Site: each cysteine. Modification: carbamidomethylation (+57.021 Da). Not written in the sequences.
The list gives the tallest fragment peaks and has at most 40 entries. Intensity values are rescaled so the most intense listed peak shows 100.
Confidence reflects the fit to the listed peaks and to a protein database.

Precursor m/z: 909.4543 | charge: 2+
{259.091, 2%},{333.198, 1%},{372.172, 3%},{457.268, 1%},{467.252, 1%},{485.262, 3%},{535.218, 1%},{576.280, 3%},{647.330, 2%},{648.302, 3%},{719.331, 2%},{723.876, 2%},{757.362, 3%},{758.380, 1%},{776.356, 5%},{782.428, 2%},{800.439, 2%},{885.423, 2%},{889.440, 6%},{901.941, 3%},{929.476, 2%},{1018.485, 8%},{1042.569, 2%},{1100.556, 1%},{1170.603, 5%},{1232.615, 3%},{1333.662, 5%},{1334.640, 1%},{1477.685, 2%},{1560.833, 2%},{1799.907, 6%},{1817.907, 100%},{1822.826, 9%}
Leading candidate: EEIITK(hib)EIEANEWK, probability 0.90
Molecular formula: C81H128N18O29
Monoisotopic mass: 1816.9095 Da
Precursor error: -8.5 ppm
Explained intensity: 77%
Source protein: Transforming acidic coiled-coil-containing protein 1 (Tacc1, Q6Y685)
Residues: 581-594
Organism: Mus musculus
Order not shown by the fragments: E9-A10, N11-E12, W13-K14
Identified fragments: 259.091 b2; 333.198 y2; 372.172 b3; 457.268 a4; 467.252 b4-H2O; 485.262 b4; 576.280 y4; 723.876 y11++; 776.356 y6; 782.428 b6-H2O; 800.439 b6; 889.440 y7; 929.476 b7; 1018.485 y8; 1042.569 b8; 1232.615 y9; 1333.662 y10; 1817.907 precursor

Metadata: The biological source of the sample is Mus musculus. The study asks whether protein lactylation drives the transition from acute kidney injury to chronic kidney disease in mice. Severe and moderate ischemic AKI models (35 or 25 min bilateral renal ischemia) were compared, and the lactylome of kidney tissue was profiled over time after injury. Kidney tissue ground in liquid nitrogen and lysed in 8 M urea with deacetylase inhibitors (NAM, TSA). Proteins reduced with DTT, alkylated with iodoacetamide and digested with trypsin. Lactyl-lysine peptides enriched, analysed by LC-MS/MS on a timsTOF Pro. Peptides were produced with trypsin as the protease. Measured on timsTOF Pro. Fragments with a clear isotope pattern were recalculated as singly charged ions.